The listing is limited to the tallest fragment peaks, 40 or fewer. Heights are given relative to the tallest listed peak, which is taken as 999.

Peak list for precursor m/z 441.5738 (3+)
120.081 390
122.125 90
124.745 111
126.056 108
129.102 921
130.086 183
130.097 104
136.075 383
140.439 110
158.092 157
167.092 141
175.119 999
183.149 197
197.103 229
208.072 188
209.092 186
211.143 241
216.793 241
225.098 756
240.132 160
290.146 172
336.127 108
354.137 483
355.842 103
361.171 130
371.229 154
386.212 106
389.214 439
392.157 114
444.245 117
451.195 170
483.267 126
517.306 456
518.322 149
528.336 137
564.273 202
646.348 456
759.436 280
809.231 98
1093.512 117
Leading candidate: SHEPLLEKVDR
Reliability: almost certain
Alternatives: -
PTMs: none; Matched intensity: 55%; Cleavages seen: 9 of 10; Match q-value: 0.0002; Protein: Multicopper oxidase abr1 (abr1, Q4WZB4); Protein positions: 336-346; Observed mass: 1321.700 Da; Termini: one end was not made by the enzyme
Assignments:
y1-17	158.092
y1	175.119
internal PL-28	183.149
a2	197.103
internal PL	211.143
b2	225.098
y2	290.146
b3-18	336.127
b3	354.137
internal LEK	371.229
y3	389.214
b4	451.195
y4	517.306
b5	564.273
y5	646.348
y6	759.436

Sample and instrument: Experimental condition: material: conidial surface peptides (trypsin shaving); medium: potato dextrose agar. Proteins were proteolysed with trypsin. The instrument was Q Exactive HF.